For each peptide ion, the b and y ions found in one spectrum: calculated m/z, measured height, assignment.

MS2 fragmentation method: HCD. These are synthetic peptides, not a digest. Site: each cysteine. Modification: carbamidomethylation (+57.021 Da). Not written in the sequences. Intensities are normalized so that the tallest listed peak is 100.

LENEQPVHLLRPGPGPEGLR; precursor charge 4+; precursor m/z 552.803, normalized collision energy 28
175.119 | 1.2 [y1]
243.134 | 33.3 [b2]
286.164 | 0.6 [y5^2]
345.224 | 2.1 [y3]
357.177 | 2.2 [b3]
363.201 | 0.5 [y7^2]
391.711 | 0.5 [y8^2]
440.238 | 1.1 [y9^2]
466.937 | 5.4 [y13^3]
474.233 | 0.6 [b8^2]
486.219 | 0.9 [b4]
499.960 | 0.8 [y14^3]
518.288 | 2.0 [y10^2]
532.311 | 15.8 [y15^3]
546.630 | 0.6 [b15^3]
571.320 | 0.5 [y5]
574.830 | 4.2 [y11^2]
574.997 | 3.7 [y16^3]
614.278 | 1.8 [b5]
618.011 | 7.6 [y17^3]
628.341 | 0.4 [y6]
631.372 | 7.4 [y12^2]
641.002 | 0.3 [b18^3]
656.025 | 100.0 [y18^3]
699.040 | 46.6 [y19^3]
699.902 | 10.6 [y13^2]
749.436 | 1.2 [y14^2]
797.962 | 27.3 [y15^2]
861.992 | 3.6 [y16^2]
879.468 | 1.1 [y9]
926.513 | 0.8 [y17^2]
932.489 | 0.4 [b17^2]

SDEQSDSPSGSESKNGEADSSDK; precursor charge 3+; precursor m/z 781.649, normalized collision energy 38
147.113 | 15.7 [y1]
203.066 | 92.5 [b2]
262.140 | 18.6 [y2]
332.109 | 35.2 [b3]
349.172 | 9.2 [y3]
436.204 | 55.5 [y4]
551.231 | 19.0 [y5]
622.268 | 27.4 [y6]
705.803 | 24.8 [y14^2]
749.319 | 21.2 [y15^2]
797.845 | 100.0 [y16^2]
808.332 | 43.9 [y8]
841.361 | 44.1 [y17^2]
898.874 | 11.2 [y18^2]
922.375 | 54.2 [y9]
942.391 | 20.1 [y19^2]
997.888 | 20.3 [b20^2]
1050.470 | 12.3 [y10]
1137.502 | 21.2 [y11]
1266.544 | 14.2 [y12]
1410.598 | 12.8 [y14]

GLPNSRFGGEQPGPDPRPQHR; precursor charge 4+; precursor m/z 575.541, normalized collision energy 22
171.113 | 8.0 [b2]
175.119 | 0.6 [y1]
268.166 | 0.4 [b3]
386.204 | 3.6 [y10^3]
395.725 | 100.0 [y6^2]
501.765 | 0.5 [y8^2]
508.251 | 0.7 [b10^2]
530.276 | 1.1 [y9^2]
572.281 | 5.0 [b11^2]
578.802 | 20.3 [y10^2]
620.807 | 0.7 [b12^2]
639.986 | 1.8 [y17^3]
642.831 | 1.1 [y11^2]
649.318 | 0.8 [b13^2]
678.000 | 3.5 [y18^3]
710.351 | 62.7 [y19^3]
755.358 | 5.8 [b15^2]
1143.554 | 1.9 [b11]

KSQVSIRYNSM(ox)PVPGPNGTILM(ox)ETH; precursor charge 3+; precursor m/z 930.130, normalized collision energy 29
156.077 | 51.7 [y1]
216.134 | 3.7 [b2]
257.124 | 10.1 [y2]
386.167 | 5.8 [y3]
443.261 | 4.1 [b4]
533.202 | 7.5 [y4]
564.771 | 7.1 [y10^2]
582.312 | 8.4 [b10^2]
641.808 | 63.8 [y12^2]
646.286 | 8.3 [y5]
655.830 | 53.0 [b11^2]
704.356 | 18.8 [b12^2]
753.890 | 100.0 [b13^2]
759.371 | 3.7 [y6]
802.417 | 2.8 [b14^2]
830.927 | 5.7 [b15^2]
917.440 | 5.6 [y8]
1128.535 | 7.0 [y10]
1185.557 | 6.1 [y11]
1282.610 | 53.0 [y12]
1310.652 | 11.2 [b11]
1478.731 | 2.9 [y14]
1506.773 | 4.6 [b13]

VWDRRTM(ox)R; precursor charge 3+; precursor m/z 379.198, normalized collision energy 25
175.119 | 28.3 [y1]
286.155 | 31.6 [b2]
357.196 | 8.7 [b5^2]
368.206 | 26.0 [y5^2]
407.720 | 6.1 [b6^2]
425.719 | 100.0 [y6^2]
518.759 | 22.5 [y7^2]

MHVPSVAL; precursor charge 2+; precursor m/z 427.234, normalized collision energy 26
132.102 | 100.0 [y1]
203.139 | 35.6 [y2]
269.107 | 16.6 [b2]
368.175 | 59.0 [b3]
552.260 | 17.7 [b5]
651.328 | 36.8 [b6]
722.365 | 35.0 [b7]

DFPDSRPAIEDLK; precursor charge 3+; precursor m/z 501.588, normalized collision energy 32
147.113 | 31.6 [y1]
260.197 | 66.6 [y2]
263.103 | 11.0 [b2]
375.224 | 5.2 [y3]
504.266 | 3.3 [y4]
514.790 | 60.9 [y9^2]
572.304 | 30.5 [y10^2]
617.350 | 1.4 [y5]
620.830 | 100.0 [y11^2]
785.440 | 5.5 [y7]

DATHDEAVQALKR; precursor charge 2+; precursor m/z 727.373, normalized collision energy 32
175.119 | 32.7 [y1]
187.071 | 13.4 [b2]
425.178 | 20.7 [b4]
487.335 | 20.6 [y4]
540.205 | 27.3 [b5]
583.817 | 74.9 [y10^2]
615.394 | 22.3 [y5]
634.341 | 45.8 [y11^2]
669.860 | 17.6 [y12^2]
785.499 | 30.2 [y7]
914.542 | 35.6 [y8]
1029.569 | 100.0 [y9]
1166.628 | 25.8 [y10]

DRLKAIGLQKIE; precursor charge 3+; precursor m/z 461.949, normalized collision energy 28
148.060 | 83.9 [y1]
257.161 | 19.9 [b4^2]
259.153 | 1.8 [y4^2]
261.145 | 30.5 [y2]
272.135 | 10.6 [b2]
292.679 | 42.9 [b5^2]
315.695 | 9.3 [y5^2]
344.205 | 2.8 [y6^2]
349.221 | 75.8 [b6^2]
377.732 | 9.3 [b7^2]
385.219 | 12.0 [b3]
389.239 | 34.2 [y3]
400.747 | 17.4 [y7^2]
434.274 | 17.2 [b8^2]
436.266 | 1.6 [y8^2]
498.303 | 28.6 [b9^2]
513.314 | 56.8 [b4]
517.298 | 40.2 [y4]
556.856 | 1.7 [y10^2]
562.351 | 100.0 [b10^2]
584.352 | 64.5 [b5]
618.893 | 53.1 [b11^2]
630.382 | 15.1 [y5]
687.404 | 84.8 [y6]
697.436 | 13.0 [b6]
754.457 | 13.0 [b7]
800.488 | 6.9 [y7]
867.541 | 7.0 [b8]
871.525 | 3.0 [y8]
995.600 | 10.0 [b9]